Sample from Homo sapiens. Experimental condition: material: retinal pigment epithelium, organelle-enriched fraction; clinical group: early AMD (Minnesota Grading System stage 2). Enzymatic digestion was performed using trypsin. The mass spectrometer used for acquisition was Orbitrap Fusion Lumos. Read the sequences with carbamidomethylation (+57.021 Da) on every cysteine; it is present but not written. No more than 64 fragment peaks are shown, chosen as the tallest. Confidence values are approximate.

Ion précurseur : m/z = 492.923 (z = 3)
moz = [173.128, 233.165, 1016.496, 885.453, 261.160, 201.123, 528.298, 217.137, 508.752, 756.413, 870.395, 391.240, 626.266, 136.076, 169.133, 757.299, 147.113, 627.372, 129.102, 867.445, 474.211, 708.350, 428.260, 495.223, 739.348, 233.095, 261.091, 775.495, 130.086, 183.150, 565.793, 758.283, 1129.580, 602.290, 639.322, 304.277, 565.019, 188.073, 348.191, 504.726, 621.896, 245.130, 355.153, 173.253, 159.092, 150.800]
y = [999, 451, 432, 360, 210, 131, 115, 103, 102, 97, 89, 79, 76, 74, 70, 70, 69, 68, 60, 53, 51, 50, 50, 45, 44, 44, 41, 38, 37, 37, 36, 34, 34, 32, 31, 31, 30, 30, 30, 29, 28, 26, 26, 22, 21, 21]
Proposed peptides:
1. SLFLMEEVHMIK - 0.99
PTMs: none
Formula: C67H109N15O18S2
Calculated mass: 1475.7516 Da
Backbone bonds with an ion: 9 of 11
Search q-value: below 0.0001
Source protein: ATP-binding cassette sub-family C member 5 (ABCC5, O15440)
Observed mass: 1475.747 Da
Residues the ladder does not order: S1-L2, M10-I11
Interpreted peaks: [(129.10, "y1-H2O"), (130.09, "y1-NH3"), (147.11, "y1"), (173.13, "a2"), (201.12, "b2"), (233.10, "internal ME-CO"), (233.17, "internal LF-CO"), (261.09, "internal ME"), (261.16, "internal LF"), (348.19, "b3"), (391.24, "y3"), (495.22, "internal EEVH"), (508.75, "y8^2"), (528.30, "y4"), (627.37, "y5"), (756.41, "y6"), (867.45, "y7-H2O"), (885.45, "y7"), (1016.50, "y8"), (1129.58, "y9")]